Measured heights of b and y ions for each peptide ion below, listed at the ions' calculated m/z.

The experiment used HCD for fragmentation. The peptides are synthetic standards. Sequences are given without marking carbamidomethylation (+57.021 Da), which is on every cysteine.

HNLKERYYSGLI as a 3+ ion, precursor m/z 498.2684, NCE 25
  (132.102, 31) <y1>
  (245.186, 3) <y2>
  (252.109, 4) <b2>
  (365.193, 2) <b3>
  (471.251, 1) <b7++>
  (552.783, 2) <b8++>
  (596.299, 3) <b9++>
  (624.810, 54) <b10++>
  (678.370, 1) <y11++>
  (681.352, 100) <b11++>
  (1248.612, 1) <b10>

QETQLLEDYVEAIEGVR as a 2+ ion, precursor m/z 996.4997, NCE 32
  (175.119, 23) <y1>
  (258.108, 41) <b2>
  (274.187, 3) <y2>
  (331.209, 47) <y3>
  (359.156, 39) <b3>
  (460.251, 29) <y4>
  (487.215, 19) <b4>
  (573.336, 19) <y5>
  (600.299, 19) <b5>
  (644.373, 39) <y6>
  (713.383, 6) <b6>
  (773.415, 47) <y7>
  (842.425, 2) <b7>
  (872.484, 34) <y8>
  (957.452, 3) <b8>
  (1035.547, 54) <y9>
  (1150.574, 62) <y10>
  (1219.584, 1) <b10>
  (1279.616, 100) <y11>
  (1392.701, 90) <y12>
  (1505.785, 36) <y13>
  (1633.843, 8) <y14>
  (1734.891, 11) <y15>

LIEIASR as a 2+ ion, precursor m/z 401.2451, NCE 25
  (175.119, 2) <y1>
  (223.640, 1) <y4++>
  (227.175, 18) <b2>
  (262.151, 2) <y2>
  (288.161, 1) <y5++>
  (333.188, 9) <y3>
  (344.703, 2) <y6++>
  (356.218, 5) <b3>
  (446.272, 19) <y4>
  (469.302, 1) <b4>
  (575.315, 100) <y5>
  (688.399, 11) <y6>

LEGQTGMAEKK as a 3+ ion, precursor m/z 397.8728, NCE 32
  (147.113, 49) <y1>
  (243.134, 45) <b2>
  (275.208, 66) <y2>
  (300.155, 8) <b3>
  (303.668, 8) <y5++>
  (332.178, 9) <y6++>
  (382.702, 23) <y7++>
  (404.250, 14) <y3>
  (446.731, 8) <y8++>
  (475.287, 59) <y4>
  (523.253, 7) <b10++>
  (539.763, 30) <y10++>
  (606.328, 31) <y5>
  (663.349, 85) <y6>
  (764.397, 100) <y7>

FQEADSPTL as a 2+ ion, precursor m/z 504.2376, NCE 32
  (132.102, 87) <y1>
  (233.150, 31) <y2>
  (276.134, 100) <b2>
  (330.202, 39) <y3>
  (405.177, 28) <b3>
  (476.214, 15) <b4>
  (591.241, 13) <b5>
  (678.273, 40) <b6>

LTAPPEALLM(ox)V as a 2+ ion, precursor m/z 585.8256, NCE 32
  (118.086, 15) <y1>
  (215.139, 100) <b2>
  (265.122, 73) <y2>
  (378.206, 18) <y3>
  (680.361, 17) <b7>
  (793.445, 46) <b8>
  (885.475, 43) <y8>
  (906.529, 22) <b9>

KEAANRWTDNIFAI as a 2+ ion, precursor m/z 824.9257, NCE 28
  (132.102, 5) <y1>
  (203.139, 13) <y2>
  (258.145, 3) <b2>
  (329.182, 3) <b3>
  (350.207, 11) <y3>
  (400.219, 2) <b4>
  (536.762, 7) <b9++>
  (593.784, 55) <b10++>
  (650.326, 100) <b11++>
  (670.363, 4) <b6>
  (723.860, 86) <b12++>
  (759.378, 78) <b13++>
  (793.409, 2) <y7>
  (856.442, 3) <b7>
  (957.490, 3) <b8>
  (1072.517, 11) <b9>
  (1186.560, 10) <b10>
  (1249.632, 2) <y10>
  (1299.644, 12) <b11>
  (1320.670, 2) <y11>
  (1391.707, 4) <y12>
  (1446.712, 3) <b12>

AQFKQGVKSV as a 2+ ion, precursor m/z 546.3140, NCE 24
  (118.086, 2) <y1>
  (200.103, 95) <b2>
  (205.118, 45) <y2>
  (333.213, 48) <y3>
  (347.171, 22) <b3>
  (432.282, 3) <y4>
  (444.259, 45) <b8++>
  (446.766, 35) <y8++>
  (475.266, 6) <b4>
  (487.775, 100) <b9++>
  (489.303, 14) <y5>
  (510.795, 16) <y9++>
  (603.325, 10) <b5>
  (617.362, 19) <y6>
  (660.346, 6) <b6>
  (745.457, 30) <y7>
  (759.415, 79) <b7>
  (887.510, 33) <b8>
  (892.525, 85) <y8>

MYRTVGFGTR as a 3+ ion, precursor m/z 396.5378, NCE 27
  (167.098, 1) <y3++>
  (175.119, 5) <y1>
  (240.632, 3) <y4++>
  (276.167, 2) <y2>
  (276.634, 2) <b4++>
  (295.111, 1) <b2>
  (326.168, 1) <b5++>
  (333.188, 28) <y3>
  (447.251, 17) <y8++>
  (451.212, 2) <b3>
  (480.257, 10) <y4>
  (528.783, 100) <y9++>
  (537.278, 34) <y5>
  (552.260, 7) <b4>
  (636.346, 2) <y6>
  (651.328, 3) <b5>
  (708.350, 10) <b6>
  (737.394, 3) <y7>
  (855.418, 1) <b7>